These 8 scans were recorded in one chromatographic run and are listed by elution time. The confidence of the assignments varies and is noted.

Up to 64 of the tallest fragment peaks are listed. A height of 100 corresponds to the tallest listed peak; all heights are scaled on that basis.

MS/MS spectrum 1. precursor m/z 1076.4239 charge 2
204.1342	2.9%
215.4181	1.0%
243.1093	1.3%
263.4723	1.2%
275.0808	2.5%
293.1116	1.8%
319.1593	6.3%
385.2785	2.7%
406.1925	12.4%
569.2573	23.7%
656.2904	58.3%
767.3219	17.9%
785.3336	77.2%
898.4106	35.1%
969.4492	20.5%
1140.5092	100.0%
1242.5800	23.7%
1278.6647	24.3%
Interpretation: DDYENC(cam)NTGNAIESYSDGK
Confidence in the match: 0.99
Theoretical neutral mass: 2150.8335 Da
Explained intensity: 87%
Matched peaks: 204.1342 = y2; 243.1093 = internal-GNA; 275.0808 = internal-NC(cam); 293.1116 = internal-YE; 319.1593 = y3; 406.1925 = y4; 569.2573 = y5; 656.2904 = y6; 767.3219 = y7-H2O; 785.3336 = y7; 898.4106 = y8; 969.4492 = y9; 1140.5092 = y11

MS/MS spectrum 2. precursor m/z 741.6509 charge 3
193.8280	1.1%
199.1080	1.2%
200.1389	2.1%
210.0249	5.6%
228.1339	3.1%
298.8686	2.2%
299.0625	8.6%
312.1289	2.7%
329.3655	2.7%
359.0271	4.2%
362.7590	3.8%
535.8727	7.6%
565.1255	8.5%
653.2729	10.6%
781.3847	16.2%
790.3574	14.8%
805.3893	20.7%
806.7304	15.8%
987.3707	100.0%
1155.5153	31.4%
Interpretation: NLYC(cam)M(ox)PASLAVSC(cam)SSMQC(cam)K
Confidence in the match: 0.60
Other candidates: something else (0.40)
Matched peaks: 200.1389 = a2; 228.1339 = b2; 653.2729 = y5; 987.3707 = y8

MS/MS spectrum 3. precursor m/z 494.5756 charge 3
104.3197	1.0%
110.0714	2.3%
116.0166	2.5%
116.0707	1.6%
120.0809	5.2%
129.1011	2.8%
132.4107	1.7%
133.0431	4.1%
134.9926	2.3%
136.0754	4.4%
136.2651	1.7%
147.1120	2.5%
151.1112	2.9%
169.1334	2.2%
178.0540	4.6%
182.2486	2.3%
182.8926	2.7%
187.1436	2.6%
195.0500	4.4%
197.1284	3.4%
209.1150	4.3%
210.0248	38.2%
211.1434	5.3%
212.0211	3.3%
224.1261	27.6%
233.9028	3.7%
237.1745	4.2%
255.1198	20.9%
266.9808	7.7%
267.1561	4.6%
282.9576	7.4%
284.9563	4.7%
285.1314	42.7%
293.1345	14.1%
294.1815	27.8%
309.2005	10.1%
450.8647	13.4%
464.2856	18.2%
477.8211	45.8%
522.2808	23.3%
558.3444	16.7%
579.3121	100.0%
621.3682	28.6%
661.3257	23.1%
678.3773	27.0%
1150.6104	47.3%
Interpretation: VPVTC(cam)SC(cam)VDGIFK
Confidence in the match: 0.99
Theoretical neutral mass: 1480.7054 Da
Explained intensity: 31%
Matched peaks: 120.0809 = imm. F; 129.1011 = y1-H2O; 133.0431 = imm. C(cam); 147.1120 = y1; 169.1334 = a2; 197.1284 = b2; 294.1815 = y2; 464.2856 = y4; 579.3121 = y5; 678.3773 = y6

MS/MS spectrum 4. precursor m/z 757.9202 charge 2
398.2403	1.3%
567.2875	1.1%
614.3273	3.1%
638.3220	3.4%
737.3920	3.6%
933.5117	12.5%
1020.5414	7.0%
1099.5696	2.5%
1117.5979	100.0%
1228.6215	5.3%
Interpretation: LGVQPSPVVAAFSSR
Confidence in the match: 0.90
Theoretical neutral mass: 1513.8253 Da
Explained intensity: 98%
Matched peaks: 398.2403 = b4; 567.2875 = y5; 614.3273 = y12-H2O++; 638.3220 = y6; 737.3920 = y7; 933.5117 = y9; 1020.5414 = y10; 1117.5979 = y11; 1228.6215 = y12-NH3

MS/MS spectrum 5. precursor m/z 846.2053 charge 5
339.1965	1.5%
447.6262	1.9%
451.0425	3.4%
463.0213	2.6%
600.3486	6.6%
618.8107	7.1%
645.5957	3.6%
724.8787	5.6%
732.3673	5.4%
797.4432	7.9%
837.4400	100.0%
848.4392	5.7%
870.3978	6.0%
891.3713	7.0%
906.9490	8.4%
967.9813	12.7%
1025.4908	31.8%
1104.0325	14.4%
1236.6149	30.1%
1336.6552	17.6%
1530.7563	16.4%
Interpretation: VEATDAQLQSNINYVC(cam)SQGVDC(cam)TPIQVGGSC(cam)FKPNTIR
Confidence in the match: 0.60
Other candidates: something else (0.40)
Matched peaks: 600.3486 = y5; 618.8107 = y11++; 732.3673 = y13++; 837.4400 = y15++; 967.9813 = y17++; 1025.4908 = y18++; 1236.6149 = y11

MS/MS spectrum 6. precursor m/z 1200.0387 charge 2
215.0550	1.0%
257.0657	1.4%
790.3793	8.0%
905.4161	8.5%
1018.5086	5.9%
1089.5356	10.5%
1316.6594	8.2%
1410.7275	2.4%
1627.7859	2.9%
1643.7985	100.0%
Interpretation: TEMC(cam)SFPTENLAIDNIEMQR
Confidence in the match: 0.90
Theoretical neutral mass: 2398.0603 Da
Explained intensity: 95%
Matched peaks: 790.3793 = y6; 905.4161 = y7; 1018.5086 = y8; 1089.5356 = y9; 1316.6594 = y11; 1643.7985 = y14

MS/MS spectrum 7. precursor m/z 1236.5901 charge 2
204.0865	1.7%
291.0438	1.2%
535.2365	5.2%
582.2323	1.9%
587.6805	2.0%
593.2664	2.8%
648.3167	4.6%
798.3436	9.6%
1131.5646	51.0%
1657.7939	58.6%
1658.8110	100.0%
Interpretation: GFEGGGPNVPSNIDPWSIIGDESK
Confidence in the match: 0.60
Other candidates: something else (0.40)
Matched peaks: 535.2365 = y5; 648.3167 = y6; 798.3436 = b9-NH3; 1131.5646 = y10; 1657.7939 = y15; 1658.8110 = y15 M+1

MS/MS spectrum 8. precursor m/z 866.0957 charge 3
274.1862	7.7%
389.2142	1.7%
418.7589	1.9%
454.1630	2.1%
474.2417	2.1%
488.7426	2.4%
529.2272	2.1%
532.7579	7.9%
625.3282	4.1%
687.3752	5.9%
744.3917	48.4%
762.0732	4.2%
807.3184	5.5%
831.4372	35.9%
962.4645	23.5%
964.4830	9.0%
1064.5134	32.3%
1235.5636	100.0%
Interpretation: LTC(cam)ISPYSAAIALGSEMSGGIQDVR
Confidence in the match: 0.90
Theoretical neutral mass: 2595.2673 Da
Explained intensity: 86%
Matched peaks: 274.1862 = y2; 389.2142 = y3; 687.3752 = y6; 744.3917 = y7; 831.4372 = y8; 962.4645 = y9; 1064.5134 = b10; 1235.5636 = y12

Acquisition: Enzyme: trypsin. Acquisition was done on Q Exactive.